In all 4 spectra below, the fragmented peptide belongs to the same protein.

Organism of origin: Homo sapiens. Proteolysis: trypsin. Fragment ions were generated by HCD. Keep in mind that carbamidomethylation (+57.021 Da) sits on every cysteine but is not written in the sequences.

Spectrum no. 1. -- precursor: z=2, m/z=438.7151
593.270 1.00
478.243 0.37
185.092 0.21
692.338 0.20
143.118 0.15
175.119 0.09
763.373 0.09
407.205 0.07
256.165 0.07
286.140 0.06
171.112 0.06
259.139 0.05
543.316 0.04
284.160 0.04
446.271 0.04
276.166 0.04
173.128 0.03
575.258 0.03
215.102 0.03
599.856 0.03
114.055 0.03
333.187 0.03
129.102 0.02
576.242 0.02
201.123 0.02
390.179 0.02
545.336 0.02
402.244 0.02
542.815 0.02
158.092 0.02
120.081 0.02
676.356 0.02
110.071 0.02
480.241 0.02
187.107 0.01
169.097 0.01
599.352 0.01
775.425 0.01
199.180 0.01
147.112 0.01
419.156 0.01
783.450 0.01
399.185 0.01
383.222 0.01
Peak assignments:
mz,ion
175.119,y1 +R
276.166,y2 +T
407.205,y3 +M
478.243,y4 +A
593.270,y5 +D
692.338,y6 +V
763.373,y7 +A
114.055,b1 +[+42.0106]-A
185.092,b2 +A
284.160,b3 +V
399.185,b4 +D
158.092,y1-NH3
259.139,y2-NH3
390.179,y3-NH3
575.258,y5-H2O
576.242,y5-NH3
256.165,a3
143.118,internal AV-CO
171.112,internal AV
187.107,internal VD-CO
215.102,internal VD
286.140,internal AVD
419.156,internal DAMT
Putative IDs:
1) [+42.0106]-AAVDAMTR, probability 0.99

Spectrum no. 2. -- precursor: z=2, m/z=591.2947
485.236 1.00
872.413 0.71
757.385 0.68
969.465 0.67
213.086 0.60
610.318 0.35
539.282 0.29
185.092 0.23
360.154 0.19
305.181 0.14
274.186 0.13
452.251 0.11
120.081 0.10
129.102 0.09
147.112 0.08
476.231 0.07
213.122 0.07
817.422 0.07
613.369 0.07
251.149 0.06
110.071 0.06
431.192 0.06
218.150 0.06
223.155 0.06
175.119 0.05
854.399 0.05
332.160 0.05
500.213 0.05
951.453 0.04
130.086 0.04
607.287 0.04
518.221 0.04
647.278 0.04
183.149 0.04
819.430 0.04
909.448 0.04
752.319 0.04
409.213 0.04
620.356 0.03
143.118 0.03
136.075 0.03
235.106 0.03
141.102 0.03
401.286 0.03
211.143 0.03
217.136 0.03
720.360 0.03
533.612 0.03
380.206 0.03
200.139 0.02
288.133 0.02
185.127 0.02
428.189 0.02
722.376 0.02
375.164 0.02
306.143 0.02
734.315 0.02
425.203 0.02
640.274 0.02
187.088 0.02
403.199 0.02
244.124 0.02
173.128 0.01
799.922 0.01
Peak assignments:
mz,ion
147.112,y1 +K
218.150,y2 +A
305.181,y3 +S
452.251,y4 +F
539.282,y5 +S
610.318,y6 +A
757.385,y7 +F
872.413,y8 +D
969.465,y9 +P
485.236,y9++
213.122,b2 +[+42.0106]-GL
425.203,b4 +PD
129.102,y1-H2O
130.086,y1-NH3
200.139,y2-H2O
854.399,y8-H2O
951.453,y9-H2O
476.231,y9-H2O++
185.127,a2
183.149,internal LP-CO
185.092,internal PD-CO
211.143,internal LP
213.086,internal PD
235.106,internal SF
288.133,internal FAS-H2O
306.143,internal FAS
360.154,internal PDF
431.192,internal PDFA
518.221,internal PDFAS
120.081,immonium F
Putative IDs:
1) [+42.0106]-GLPDFASFSAK, probability 0.99

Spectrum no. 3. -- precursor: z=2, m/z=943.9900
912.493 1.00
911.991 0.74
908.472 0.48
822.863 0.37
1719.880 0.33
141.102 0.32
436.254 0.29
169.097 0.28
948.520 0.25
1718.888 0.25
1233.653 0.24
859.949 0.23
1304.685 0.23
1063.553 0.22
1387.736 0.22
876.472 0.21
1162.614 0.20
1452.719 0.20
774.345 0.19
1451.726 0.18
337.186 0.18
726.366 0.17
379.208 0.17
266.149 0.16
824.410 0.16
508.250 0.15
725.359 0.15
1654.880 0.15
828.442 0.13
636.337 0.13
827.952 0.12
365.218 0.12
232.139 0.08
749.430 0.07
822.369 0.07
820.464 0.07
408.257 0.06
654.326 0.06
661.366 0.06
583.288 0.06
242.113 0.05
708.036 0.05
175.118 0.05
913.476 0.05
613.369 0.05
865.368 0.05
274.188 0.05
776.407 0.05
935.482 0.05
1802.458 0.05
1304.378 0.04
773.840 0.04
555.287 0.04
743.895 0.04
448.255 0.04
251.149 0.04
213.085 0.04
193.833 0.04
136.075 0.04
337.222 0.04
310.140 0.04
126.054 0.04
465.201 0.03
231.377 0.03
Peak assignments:
mz,ion
175.118,y1 +R
232.139,y2 +G
379.208,y3 +F
508.250,y4 +E
749.430,y6 +LK
820.464,y7 +A
948.520,y8 +Q
1063.553,y9 +D
1162.614,y10 +V
1233.653,y11 +A
1304.685,y12 +A
1451.726,y13 +M[+15.9949]
726.366,y13++
1718.888,y16 +PAV
859.949,y16++
908.472,y17++ +P
169.097,b2 +AP
266.149,b3 +P
337.186,b4 +A
436.254,b5 +V
583.288,b6 +M[+15.9949]
654.326,b7 +A
725.359,b8 +A
1387.736,y13-CH4SO
1654.880,y16-CH4SO
827.952,y16-CH4SO++
876.472,y17-CH4SO++
661.366,b8-CH4SO
141.102,a2
408.257,a5
911.991,prec-CH4SO++
935.482,prec-NH3++
365.218,internal PPAV
912.493,prec-CH4SO++ isotope
1452.719,y13 isotope
1719.880,y16 isotope
Putative IDs:
1) APPAVM[+15.9949]AAVDQALKEFGR, probability 0.99

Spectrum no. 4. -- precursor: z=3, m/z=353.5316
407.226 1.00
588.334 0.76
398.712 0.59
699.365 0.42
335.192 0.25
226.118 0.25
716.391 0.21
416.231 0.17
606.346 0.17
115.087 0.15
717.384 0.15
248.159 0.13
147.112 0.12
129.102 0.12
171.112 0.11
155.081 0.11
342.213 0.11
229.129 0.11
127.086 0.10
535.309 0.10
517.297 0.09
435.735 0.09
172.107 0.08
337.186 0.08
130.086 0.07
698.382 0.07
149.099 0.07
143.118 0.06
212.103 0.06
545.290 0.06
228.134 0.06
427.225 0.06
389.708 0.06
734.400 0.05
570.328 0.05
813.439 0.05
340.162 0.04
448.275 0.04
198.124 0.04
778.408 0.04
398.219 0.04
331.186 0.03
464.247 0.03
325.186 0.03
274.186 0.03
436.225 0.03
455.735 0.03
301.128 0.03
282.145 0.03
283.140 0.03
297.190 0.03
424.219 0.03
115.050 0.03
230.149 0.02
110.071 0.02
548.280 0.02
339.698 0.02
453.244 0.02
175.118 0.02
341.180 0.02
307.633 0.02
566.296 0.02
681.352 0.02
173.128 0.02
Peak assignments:
mz,ion
147.112,y1 +K
248.159,y2 +T
335.192,y3 +S
448.275,y4 +L
535.309,y5 +S
606.346,y6 +A
734.400,y7 +Q
416.231,y8++ +P
171.112,b2 +LG
228.134,b3 +G
325.186,b4 +P
453.244,b5 +Q
129.102,y1-H2O
130.086,y1-NH3
230.149,y2-H2O
517.297,y5-H2O
588.334,y6-H2O
716.391,y7-H2O
813.439,y8-H2O
407.226,y8-H2O++
435.735,y9-H2O++
464.247,y10-H2O++
143.118,a2
297.190,a4
115.050,internal GG
127.086,internal GP-CO
155.081,internal GP
198.124,internal PQ-CO
212.103,internal GGP
226.118,internal PQ
283.140,internal GPQ
340.162,internal GGPQ
Putative IDs:
1) LGGPQASLSTK, probability 0.99

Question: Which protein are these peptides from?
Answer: Peroxisomal 2,4-dienoyl-CoA reductase [(3E)-enoyl-CoA-producing] (DECR2, Q9NUI1).

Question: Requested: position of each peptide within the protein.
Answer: APPAVMAAVDQALKEFGR (89-106), AAVDAMTR (183-190), LGGPQASLSTK (220-230), GLPDFASFSAK (281-291).

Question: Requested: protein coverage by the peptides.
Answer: Coverage by residue: 48 of 292 (16%).